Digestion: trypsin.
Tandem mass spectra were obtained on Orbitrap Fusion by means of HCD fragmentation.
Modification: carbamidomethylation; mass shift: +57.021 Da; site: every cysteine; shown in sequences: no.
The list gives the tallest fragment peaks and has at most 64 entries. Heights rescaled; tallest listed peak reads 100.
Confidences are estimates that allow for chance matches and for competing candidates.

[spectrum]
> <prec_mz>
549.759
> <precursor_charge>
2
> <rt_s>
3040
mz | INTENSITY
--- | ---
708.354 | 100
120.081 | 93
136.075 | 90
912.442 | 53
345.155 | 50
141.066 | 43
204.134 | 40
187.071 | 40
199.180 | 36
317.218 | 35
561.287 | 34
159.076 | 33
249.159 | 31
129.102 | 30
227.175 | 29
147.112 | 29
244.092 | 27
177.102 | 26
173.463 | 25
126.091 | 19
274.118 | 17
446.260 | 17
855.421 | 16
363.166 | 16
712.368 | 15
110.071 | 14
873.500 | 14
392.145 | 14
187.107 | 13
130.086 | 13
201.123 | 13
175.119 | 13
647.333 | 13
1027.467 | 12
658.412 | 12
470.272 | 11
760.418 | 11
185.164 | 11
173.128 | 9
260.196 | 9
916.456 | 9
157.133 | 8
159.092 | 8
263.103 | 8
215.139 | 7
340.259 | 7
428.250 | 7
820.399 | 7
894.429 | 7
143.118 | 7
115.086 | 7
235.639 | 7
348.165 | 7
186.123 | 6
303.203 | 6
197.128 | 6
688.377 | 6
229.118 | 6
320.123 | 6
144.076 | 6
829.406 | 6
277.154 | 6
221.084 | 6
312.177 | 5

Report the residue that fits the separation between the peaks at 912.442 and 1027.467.
With a residue mass of 115.027, aspartate (D) matches the gap of 115.025.

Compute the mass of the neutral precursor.
In daltons, 1097.503, from (m/z − 1.00728) × 2.

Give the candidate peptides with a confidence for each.
ADGFFDELGK
Posterior probability: 0.99

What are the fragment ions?
147.112 y1, 204.134 y2, 317.218 y3, 446.260 y4, 561.287 y5, 708.354 y6, 855.421 y7, 912.442 y8, 1027.467 y9, 187.071 b2, 244.092 b3, 129.102 y1-H2O, 130.086 y1-NH3, 186.123 y2-H2O, 187.107 y2-NH3, 428.250 y4-H2O, 894.429 y8-H2O, 159.076 a2, 263.103 internal FD, 320.123 internal DGF, 392.145 internal FDE, 120.081 immonium F

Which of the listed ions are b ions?
b2 and b3.

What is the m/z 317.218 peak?
Ion: y3. m/z: 317.218. Corresponds to the last 3 residues (LGK), charge 1+.